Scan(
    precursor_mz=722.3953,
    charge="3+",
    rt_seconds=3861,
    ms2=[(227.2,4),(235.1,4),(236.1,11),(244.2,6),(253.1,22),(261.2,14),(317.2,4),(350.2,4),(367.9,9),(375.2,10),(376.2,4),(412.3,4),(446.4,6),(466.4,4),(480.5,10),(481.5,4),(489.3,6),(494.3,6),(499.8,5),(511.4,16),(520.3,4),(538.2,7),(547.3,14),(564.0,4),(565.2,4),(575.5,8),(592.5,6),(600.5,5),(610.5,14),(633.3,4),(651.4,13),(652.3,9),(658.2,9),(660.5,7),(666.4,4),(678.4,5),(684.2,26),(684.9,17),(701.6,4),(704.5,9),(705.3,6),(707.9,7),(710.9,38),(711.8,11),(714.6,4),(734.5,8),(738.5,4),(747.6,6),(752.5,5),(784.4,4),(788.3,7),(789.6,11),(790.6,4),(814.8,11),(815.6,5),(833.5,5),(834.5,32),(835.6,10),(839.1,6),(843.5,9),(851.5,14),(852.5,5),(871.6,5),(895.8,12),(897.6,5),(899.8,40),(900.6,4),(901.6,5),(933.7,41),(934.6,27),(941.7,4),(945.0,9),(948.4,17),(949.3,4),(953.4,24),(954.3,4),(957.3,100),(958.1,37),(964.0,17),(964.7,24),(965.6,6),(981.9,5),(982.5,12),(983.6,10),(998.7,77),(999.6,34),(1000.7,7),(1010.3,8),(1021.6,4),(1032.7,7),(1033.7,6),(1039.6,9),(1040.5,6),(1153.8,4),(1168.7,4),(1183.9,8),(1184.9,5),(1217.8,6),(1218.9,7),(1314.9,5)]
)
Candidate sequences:
#1 DHN(+0.98)GIITVMGKPLSLVLDNK	0.95
Modifications: deamidation on N3
Intensity explained: 52%
Backbone bonds with an ion: 17 of 19
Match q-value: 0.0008
Species: Trypanosoma brucei
Labelled peaks:
b2-H2O+ 235.1
y2-NH3+ 244.2
b2+ 253.1
y2+ 261.2
b3-H2O+ 350.2
y4+ 489.3
b10-H2O++ 511.4
b5+ 538.2
y10++ 564.0
y11++ 592.5
b6+ 651.4
y12++ 658.2
y19+++ 684.2
y6+ 701.6
b7-H2O+ 734.5
b7+ 752.5
b15++ 789.6
y15++ 814.8
b8-H2O+ 833.5
b8-NH3+ 834.5
b8-NH3+ 13C 835.6
b16++ 839.1
b8+ 851.5
b8+ 13C 852.5
b17++ 895.8
y17++ 899.8
y8+ 901.6
b18++ 953.4
y18++ 957.3
b9+ 982.5
y9+ 998.7
y9+ 13C 999.6
b19++ 1010.3
b10-H2O+ 1021.6
b10+ 1039.6
b10+ 13C 1040.5
y11+ 1183.9
y11+ 13C 1184.9
y12+ 1314.9

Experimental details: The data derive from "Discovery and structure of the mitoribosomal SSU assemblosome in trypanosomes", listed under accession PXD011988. The sample comes from Trypanosoma brucei brucei TREU927. Recorded for this sample: strain: TREU927; material: affinity-purified mitoribosomal small subunit assembly intermediate. Proteolysis: trypsin. For these measurements the instrument was LTQ Orbitrap Elite. The fragment scans are low resolution (about ±0.5 m/z).